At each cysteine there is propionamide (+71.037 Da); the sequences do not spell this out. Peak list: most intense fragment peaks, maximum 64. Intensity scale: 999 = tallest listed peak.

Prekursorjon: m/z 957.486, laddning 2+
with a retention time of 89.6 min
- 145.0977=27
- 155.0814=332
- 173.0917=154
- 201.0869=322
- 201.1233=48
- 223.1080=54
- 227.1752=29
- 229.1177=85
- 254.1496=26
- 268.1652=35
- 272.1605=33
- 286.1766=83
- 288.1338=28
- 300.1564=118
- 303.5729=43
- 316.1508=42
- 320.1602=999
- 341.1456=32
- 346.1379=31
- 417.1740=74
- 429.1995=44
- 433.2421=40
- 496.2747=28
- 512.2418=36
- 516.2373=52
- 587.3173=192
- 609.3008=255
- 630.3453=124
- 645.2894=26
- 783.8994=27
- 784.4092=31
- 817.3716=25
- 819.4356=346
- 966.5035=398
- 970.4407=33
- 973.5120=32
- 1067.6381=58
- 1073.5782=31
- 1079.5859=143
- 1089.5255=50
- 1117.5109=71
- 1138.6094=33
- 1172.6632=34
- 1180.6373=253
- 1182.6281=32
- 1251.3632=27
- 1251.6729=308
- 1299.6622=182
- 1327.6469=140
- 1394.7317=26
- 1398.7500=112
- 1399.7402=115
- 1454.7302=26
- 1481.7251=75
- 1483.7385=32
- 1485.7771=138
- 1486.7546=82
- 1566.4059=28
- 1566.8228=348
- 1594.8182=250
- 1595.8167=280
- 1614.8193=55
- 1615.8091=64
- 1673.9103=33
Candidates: unassigned
Neutral mass: 1912.957 Da

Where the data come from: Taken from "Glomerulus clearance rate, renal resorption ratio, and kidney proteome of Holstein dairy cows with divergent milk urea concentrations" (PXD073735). This sample is of Bos taurus origin. Recorded for this sample: strain: German Holstein; material: kidney cortex and medulla; medium: total mixed ration, 15% crude protein. Digestion of the proteins employed trypsin. Measurements were performed with Q Exactive HF as the instrument.